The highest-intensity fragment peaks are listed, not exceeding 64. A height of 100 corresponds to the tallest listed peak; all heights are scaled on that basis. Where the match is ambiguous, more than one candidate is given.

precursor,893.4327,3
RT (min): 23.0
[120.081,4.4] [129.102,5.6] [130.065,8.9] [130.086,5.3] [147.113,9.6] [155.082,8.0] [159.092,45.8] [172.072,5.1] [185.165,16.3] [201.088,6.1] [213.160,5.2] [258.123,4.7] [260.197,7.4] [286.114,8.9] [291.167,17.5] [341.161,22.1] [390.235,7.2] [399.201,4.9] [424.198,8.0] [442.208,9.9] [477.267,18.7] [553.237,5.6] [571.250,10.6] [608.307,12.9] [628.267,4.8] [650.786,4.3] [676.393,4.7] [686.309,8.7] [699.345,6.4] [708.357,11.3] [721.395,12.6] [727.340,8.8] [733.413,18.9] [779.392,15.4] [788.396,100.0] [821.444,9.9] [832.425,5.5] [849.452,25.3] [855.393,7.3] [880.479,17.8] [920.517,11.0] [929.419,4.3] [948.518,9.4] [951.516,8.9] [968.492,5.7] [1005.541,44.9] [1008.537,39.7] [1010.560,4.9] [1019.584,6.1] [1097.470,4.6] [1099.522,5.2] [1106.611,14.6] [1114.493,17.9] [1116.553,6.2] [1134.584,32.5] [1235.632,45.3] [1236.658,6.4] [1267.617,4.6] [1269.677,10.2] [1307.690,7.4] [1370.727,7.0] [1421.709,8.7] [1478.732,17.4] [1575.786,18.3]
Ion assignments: imm F (120.081), y1-H2O (129.102), y1-NH3 (130.086), y1 (147.113), imm W (159.092), b2 (172.072), a3 (258.123), y2 (260.197), b3 (286.114), b4 (399.201), b11²⁺ (650.786), y6 (676.393), b12²⁺ (686.309), y7 (733.413), b16-H2O²⁺ (855.393), y8 (880.479), b8 (929.419), y9 (951.516), y10 (1008.537), b10-NH3 (1097.470), b10 (1114.493), y12 (1236.658), y13 (1307.690)
ID: NGNIYTHEGQWAAEVGAFGSTDLLK (confidence 99%)
Molecular formula: C119H176N32O39; Theoretical neutral mass: 2677.2772 Da; Explained intensity: 29%; From protein: Outer membrane protein OmpV (ompV, P06111); Residues: 26-50; Taxon: Vibrio cholerae; Measured neutral mass: 2677.276 Da; Stretches of unproven order: N1-G2, Y5-E8, G9-Q10, E14-V15, S20-L23

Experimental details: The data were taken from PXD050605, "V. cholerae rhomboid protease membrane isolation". Taxonomy: Vibrio cholerae O1 biovar El Tor str. N16961. Sample details: strain: N16961; material: membrane fraction; fraction: gel band 10. The proteins had been digested by trypsin. MS instrument: Orbitrap Fusion Lumos.